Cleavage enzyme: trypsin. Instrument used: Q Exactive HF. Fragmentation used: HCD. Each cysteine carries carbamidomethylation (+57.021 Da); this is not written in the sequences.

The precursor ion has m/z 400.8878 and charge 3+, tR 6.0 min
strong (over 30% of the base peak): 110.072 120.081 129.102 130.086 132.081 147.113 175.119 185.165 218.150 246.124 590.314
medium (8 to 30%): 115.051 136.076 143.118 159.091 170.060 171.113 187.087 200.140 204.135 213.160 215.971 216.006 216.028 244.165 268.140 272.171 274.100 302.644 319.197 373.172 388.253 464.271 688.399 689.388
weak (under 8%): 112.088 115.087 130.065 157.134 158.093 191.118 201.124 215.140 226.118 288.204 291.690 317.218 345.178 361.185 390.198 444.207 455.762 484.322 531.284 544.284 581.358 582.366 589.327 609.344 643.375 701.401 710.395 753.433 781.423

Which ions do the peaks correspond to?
{"129.102": "y1-H2O", "147.113": "y1", "130.086": "y1-NH3", "246.124": "a2", "218.150": "y2", "159.091": "immonium W", "464.271": "y9(2+)", "319.197": "y3", "200.140": "y2-H2O", "643.375": "y7", "201.124": "y2-NH3", "226.118": "PAG internal", "455.762": "y9-NH3(2+)", "112.088": "immonium R-NH3"}

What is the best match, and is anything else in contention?
SWQRPAGVTAK
Posterior probability: 98%

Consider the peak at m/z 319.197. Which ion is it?
The ion at m/z 319.197 is y3, corresponding to the last 3 residues (TAK), charge 1+.